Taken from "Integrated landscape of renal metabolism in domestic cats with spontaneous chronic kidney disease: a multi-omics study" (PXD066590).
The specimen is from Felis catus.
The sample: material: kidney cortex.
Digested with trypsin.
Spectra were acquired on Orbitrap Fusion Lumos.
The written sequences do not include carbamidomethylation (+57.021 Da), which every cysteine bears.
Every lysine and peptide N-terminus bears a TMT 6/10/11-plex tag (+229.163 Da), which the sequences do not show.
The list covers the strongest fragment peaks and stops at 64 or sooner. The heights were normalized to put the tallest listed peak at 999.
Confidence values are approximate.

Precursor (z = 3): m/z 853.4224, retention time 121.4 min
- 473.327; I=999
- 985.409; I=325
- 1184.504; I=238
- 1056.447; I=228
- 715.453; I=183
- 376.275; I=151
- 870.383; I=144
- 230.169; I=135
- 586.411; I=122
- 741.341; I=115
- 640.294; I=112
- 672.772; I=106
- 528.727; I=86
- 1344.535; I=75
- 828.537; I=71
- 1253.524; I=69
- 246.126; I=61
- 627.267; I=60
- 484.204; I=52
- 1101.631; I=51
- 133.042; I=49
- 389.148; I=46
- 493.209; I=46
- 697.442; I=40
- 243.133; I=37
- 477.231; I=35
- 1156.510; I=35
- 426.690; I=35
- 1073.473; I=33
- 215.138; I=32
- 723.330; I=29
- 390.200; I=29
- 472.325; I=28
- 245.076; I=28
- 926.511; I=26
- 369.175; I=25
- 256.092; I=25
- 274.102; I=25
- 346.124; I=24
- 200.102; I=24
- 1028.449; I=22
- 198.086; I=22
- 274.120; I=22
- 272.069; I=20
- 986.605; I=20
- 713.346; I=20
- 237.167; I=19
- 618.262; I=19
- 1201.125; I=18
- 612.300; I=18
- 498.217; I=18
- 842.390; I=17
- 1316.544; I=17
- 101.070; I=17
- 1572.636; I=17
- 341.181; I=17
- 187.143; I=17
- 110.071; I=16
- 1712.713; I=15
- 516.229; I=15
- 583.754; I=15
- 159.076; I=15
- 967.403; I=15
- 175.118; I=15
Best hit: CSYTEDAQCIDGTIEIPK
ID confidence: confident
Mods: only the fixed ones
Calculated mass: 2557.2446 Da
Precursor error: +0.3 ppm
Bonds covered: 16 of 17
Protein: Beta-2-glycoprotein 1 (APOH, A0ABI7X0V5)
Residues: 307-324
Taxon: Felis catus
Residues the ladder does not order: G12-T13
Annotation: imm. Q at 101.070, imm. C(cam) at 133.042, int GT at 159.076, int TI-CO at 187.143, int AQ at 200.102, int TI at 215.138, intact tag at 230.169, y2 2+ at 237.167, int IE at 243.133, int ED at 245.076, int CI-CO at 246.126, int DGT-H2O at 256.092, int DGT at 274.102, int CI at 274.120, int TED at 346.124, y1 at 376.275, int CID at 389.148, b1 at 390.200, y2 at 473.327, b2 at 477.231, y3 at 586.411, a3 at 612.300, b3 at 640.294, y4-H2O at 697.442, a4 at 713.346, y4 at 715.453, b4-H2O at 723.330, b4 at 741.341, y5 at 828.537, a5 at 842.390, b5 at 870.383, b6-H2O at 967.403, b6 at 985.409, y7 at 986.605, a7 at 1028.449, b7 at 1056.447, y8 at 1101.631, a8 at 1156.510, b8 at 1184.504, a9 at 1316.544, b9 at 1344.535, b11 at 1572.636, b13-H2O at 1712.713